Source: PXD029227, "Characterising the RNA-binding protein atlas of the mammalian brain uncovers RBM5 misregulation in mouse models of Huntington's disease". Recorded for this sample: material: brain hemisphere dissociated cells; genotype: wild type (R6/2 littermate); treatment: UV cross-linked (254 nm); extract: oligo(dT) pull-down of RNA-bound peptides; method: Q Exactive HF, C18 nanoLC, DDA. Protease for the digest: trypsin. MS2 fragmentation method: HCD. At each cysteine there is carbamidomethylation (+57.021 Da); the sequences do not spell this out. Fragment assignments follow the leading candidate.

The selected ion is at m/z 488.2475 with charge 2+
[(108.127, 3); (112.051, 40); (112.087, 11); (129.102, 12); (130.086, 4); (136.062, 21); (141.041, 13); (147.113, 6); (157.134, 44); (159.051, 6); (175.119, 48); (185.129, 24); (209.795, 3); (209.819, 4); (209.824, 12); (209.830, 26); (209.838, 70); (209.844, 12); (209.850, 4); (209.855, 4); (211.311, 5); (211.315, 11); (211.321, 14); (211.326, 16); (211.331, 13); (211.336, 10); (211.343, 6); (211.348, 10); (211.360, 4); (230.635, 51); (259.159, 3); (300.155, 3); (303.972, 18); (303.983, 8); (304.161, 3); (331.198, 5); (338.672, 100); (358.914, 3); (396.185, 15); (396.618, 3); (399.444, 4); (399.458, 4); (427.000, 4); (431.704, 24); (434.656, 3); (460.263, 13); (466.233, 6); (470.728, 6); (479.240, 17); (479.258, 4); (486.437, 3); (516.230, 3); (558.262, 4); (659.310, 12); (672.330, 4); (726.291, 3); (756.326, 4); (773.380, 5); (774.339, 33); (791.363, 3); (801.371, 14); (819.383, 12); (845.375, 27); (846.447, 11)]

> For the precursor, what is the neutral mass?
Neutral mass = 2 × (m/z − 1.00728) = 974.480 Da.

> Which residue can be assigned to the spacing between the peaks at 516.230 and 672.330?
A residue mass of 156.101, that of arginine (R), matches the observed gap of 156.100.

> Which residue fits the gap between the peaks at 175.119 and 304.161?
They sit 129.042 apart, and that matches glutamate (E) (residue mass 129.043).

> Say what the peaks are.
175.12: y1 | 304.16: y2 | 460.26: y3 | 338.67: y5 2+ | 791.36: y6 | 396.19: y6 2+ | 431.70: y7 2+ | 185.13: b2 | 300.16: b3 | 516.23: b5 | 672.33: b6 | 801.37: b7 | 558.26: y4-NH3 | 659.31: y5-NH3 | 774.34: y6-NH3 | 845.38: y7-NH3 | 157.13: a2 | 773.38: a7 | 479.24: p-H2O 2+ | 112.09: imm(R-NH3)

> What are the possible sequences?
* LADTDRER [0.98]

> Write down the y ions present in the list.
y1, y2, y3, y5, y6 and y7.

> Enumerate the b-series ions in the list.
b2, b3, b5, b6 and b7.